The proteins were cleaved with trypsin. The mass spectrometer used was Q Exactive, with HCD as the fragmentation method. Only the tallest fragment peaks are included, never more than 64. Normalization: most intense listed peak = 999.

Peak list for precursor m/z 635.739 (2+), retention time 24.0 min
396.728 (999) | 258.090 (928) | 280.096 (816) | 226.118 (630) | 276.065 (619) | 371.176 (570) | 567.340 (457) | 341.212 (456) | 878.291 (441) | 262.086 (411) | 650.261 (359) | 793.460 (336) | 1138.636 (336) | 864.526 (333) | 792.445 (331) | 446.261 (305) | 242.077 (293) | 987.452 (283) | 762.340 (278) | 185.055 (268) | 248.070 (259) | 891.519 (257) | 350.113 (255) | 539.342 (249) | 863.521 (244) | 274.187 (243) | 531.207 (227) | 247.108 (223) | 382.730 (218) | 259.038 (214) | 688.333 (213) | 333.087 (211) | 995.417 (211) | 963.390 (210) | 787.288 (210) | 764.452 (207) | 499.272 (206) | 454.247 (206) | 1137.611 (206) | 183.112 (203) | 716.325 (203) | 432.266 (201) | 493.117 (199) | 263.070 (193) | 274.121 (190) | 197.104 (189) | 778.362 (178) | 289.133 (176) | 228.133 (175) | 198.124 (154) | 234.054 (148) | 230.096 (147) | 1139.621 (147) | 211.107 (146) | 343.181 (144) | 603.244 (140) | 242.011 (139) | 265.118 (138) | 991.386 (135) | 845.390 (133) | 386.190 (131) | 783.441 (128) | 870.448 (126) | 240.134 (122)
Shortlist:
#1 DC[+57.0215]GC[+57.0215]KPC[+57.0215]IC[+57.0215]T | 0.99
Mods: carbamidomethylation on C2, carbamidomethylation on C4, carbamidomethylation on C7 and carbamidomethylation on C9 | Chemical formula: C47H79N15O18S4 | Calculated mass: 1269.4610 Da | Share of listed intensity explained: 29% | Bond coverage: 6 of 9
Matched peaks: 248.070 is a2, 262.086 is y2-H2O, 276.065 is b2, 280.096 is y2, 333.087 is b3, 371.176 is PC[+57.0215]I internal, 493.117 is b4, 499.272 is KPC[+57.0215]I internal, 531.207 is PC[+57.0215]IC[+57.0215] internal, 650.261 is y5, 778.362 is y6, 878.291 is b7, 963.390 is a8, 991.386 is b8, 995.417 is y8